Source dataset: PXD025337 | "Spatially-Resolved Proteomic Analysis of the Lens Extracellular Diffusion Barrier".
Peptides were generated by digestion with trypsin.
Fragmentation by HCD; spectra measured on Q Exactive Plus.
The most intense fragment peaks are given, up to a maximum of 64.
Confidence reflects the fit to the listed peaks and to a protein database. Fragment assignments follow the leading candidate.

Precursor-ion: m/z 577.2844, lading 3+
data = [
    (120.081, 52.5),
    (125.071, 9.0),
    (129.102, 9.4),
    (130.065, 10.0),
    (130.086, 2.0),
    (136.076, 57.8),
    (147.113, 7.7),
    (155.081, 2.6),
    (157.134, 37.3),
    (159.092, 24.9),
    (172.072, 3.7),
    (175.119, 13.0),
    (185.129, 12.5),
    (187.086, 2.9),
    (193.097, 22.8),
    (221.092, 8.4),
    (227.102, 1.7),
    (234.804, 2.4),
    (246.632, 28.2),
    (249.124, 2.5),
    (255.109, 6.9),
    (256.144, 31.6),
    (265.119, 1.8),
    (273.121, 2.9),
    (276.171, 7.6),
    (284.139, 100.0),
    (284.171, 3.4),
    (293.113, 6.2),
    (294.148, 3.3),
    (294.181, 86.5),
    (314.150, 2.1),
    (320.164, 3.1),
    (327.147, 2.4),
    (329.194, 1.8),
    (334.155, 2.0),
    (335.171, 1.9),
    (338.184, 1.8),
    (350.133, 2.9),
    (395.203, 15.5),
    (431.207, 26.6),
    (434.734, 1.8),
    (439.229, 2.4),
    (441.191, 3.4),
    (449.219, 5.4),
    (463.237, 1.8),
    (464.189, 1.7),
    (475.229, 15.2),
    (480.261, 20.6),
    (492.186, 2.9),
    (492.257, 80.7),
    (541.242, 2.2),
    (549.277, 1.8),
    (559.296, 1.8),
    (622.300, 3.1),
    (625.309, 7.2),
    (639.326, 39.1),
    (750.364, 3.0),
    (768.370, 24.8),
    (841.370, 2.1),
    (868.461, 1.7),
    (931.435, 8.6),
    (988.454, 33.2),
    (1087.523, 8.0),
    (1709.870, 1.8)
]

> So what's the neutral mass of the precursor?
In daltons, 1728.831, from (m/z − 1.00728) × 3.

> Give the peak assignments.
175.119 (y1), 338.184 (y2), 395.203 (y3), 492.257 (y4), 246.632 (y4²⁺), 639.326 (y5), 320.164 (y5²⁺), 768.370 (y6), 931.435 (y7), 988.454 (y8), 1087.523 (y9), 185.129 (b2), 475.229 (y4-NH3), 622.300 (y5-NH3), 750.364 (y6-H2O), 439.229 (b5-H2O), 625.309 (b6-H2O), 157.134 (a2), 155.081 (internal PG), 172.072 (internal NG), 193.097 (internal GY-CO), 221.092 (internal GY), 255.109 (internal NGT-H2O), 265.119 (internal YE-CO), 273.121 (internal NGT), 293.113 (internal YE), 350.133 (internal GYE), 120.081 (imm. F), 136.076 (imm. Y), 159.092 (imm. W)

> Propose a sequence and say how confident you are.
- AINGTWVGYEFPGYR (confident)

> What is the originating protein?
Beta-crystallin B3 (CRYBB3, P19141), residues 153 to 167.

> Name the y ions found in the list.
y1, y2, y3, y4, y5, y6, y7, y8 and y9.

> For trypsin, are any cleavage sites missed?
None were missed.